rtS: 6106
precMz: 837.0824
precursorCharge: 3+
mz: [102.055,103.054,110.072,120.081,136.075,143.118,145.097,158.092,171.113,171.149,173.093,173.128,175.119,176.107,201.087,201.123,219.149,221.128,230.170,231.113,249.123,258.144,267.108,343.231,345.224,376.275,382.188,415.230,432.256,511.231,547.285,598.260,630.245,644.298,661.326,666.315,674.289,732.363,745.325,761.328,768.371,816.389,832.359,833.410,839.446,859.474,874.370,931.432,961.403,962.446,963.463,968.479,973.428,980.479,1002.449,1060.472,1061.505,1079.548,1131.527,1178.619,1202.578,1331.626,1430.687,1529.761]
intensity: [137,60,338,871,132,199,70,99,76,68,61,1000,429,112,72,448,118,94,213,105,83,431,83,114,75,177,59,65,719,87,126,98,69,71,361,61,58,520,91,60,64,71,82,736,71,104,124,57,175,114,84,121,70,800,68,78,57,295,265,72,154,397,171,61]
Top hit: SLGISPFHEYAEVVFTANDSGLR
Assignment confidence: 0.99
Not ruled out: none
Formula: C113H169N29O36; Intensity explained: 81%; Cleavages seen: 15 of 22; From protein: Transthyretin (TTR, A0A8C0YWX6); Taxon: Canis lupus; Observed mass: 2508.225 Da; Order taken from the database: S1-L2, I4-H8, Y10-A11, G21-L22
Marked peaks:
- 102.055: immonium E
- 110.072: immonium H
- 120.081: immonium F
- 136.075: immonium Y
- 143.118: int. LG-CO
- 145.097: int. TA-CO
- 158.092: y(1)-NH3
- 171.113: int. LG
- 173.093: int. TA
- 173.128: a(2)
- 175.119: y(1)
- 201.087: int. AE
- 201.123: b(2)
- 221.128: int. FT-CO
- 231.113: int. FT-H2O
- 249.123: int. FT
- 258.144: b(3)
- 267.108: int. HE
- 345.224: y(3)
- 382.188: int. PFH
- 415.230: y(4)-NH3
- 432.256: y(4)
- 511.231: int. PFHE
- 547.285: y(5)
- 644.298: y(6)-NH3
- 661.326: y(6)
- 666.315: b(12)++
- 674.289: int. PFHEY
- 732.363: y(7)
- 745.325: int. PFHEYA
- 816.389: y(8)-NH3
- 833.410: y(8)
- 839.446: b(8)
- 968.479: b(9)
- 980.479: y(9)
- 1061.505: y(19)-NH3++
- 1079.548: y(10)
- 1178.619: y(11)
- 1202.578: b(11)
- 1331.626: b(12)
- 1430.687: b(13)
- 1529.761: b(14)

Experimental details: The sample was taken from Canis lupus familiaris. Cerebrospinal fluid proteomes of healthy dogs, dogs with idiopathic epilepsy with or without antiepileptic medication, and dogs with seizures due to structural brain abnormalities were compared. Individual samples were TMT-labelled and multiplexed with a pooled internal standard. Conditions of this sample: material: cerebrospinal fluid. Protease: trypsin. Spectra from Q Exactive Plus.